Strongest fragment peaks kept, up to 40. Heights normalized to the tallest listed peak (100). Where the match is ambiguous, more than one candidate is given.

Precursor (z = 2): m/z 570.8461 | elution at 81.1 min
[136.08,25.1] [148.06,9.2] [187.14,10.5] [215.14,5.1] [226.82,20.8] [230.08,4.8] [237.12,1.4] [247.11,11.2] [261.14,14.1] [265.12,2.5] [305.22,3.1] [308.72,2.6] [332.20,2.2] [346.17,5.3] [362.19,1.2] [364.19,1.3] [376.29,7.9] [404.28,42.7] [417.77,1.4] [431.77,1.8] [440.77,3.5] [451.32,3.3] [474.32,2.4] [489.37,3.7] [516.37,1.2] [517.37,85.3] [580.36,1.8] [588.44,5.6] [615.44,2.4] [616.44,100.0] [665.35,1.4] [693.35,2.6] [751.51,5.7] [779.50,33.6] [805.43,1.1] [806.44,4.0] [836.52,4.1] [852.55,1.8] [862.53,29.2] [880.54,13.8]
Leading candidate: [+304.2071]-VIVYTLE
Match probability: 0.99
Lower-ranked matches: -
Theoretical neutral mass: 1139.6763 Da | Mass error: +1.2 ppm | Matched intensity: 87% | Cleavages seen: 6 of 6 | From protein: Uncharacterized protein (Bd0647, Q6MQ38) | Neutral mass: 1139.678 Da
Identified fragments:
| m/z | ion |
|---|---|
| 136.08 | imm(Y) |
| 148.06 | y1 |
| 187.14 | int. TL-CO |
| 215.14 | int. TL |
| 237.12 | int. YT-CO |
| 247.11 | int. YT-H2O |
| 261.14 | y2 |
| 265.12 | int. YT |
| 305.22 | intact tag |
| 346.17 | int. VYT-H2O |
| 362.19 | y3 |
| 364.19 | int. VYT |
| 376.29 | a1 |
| 404.28 | b1 |
| 489.37 | a2 |
| 517.37 | b2 |
| 588.44 | a3 |
| 616.44 | b3 |
| 751.51 | a4 |
| 779.50 | b4 |
| 852.55 | a5 |
| 862.53 | b5-H2O |
| 880.54 | b5 |

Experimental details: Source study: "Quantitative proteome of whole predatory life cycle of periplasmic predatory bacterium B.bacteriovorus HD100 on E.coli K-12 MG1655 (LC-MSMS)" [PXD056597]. Source species: Bdellovibrio bacteriovorus HD100. Conditions of this sample: strain: HD100 and K-12 MG1655; material: cell pellet; genotype: wild type; medium: Ca/HEPES buffer. The digestion used trypsin. Which instrument? Orbitrap Fusion Lumos.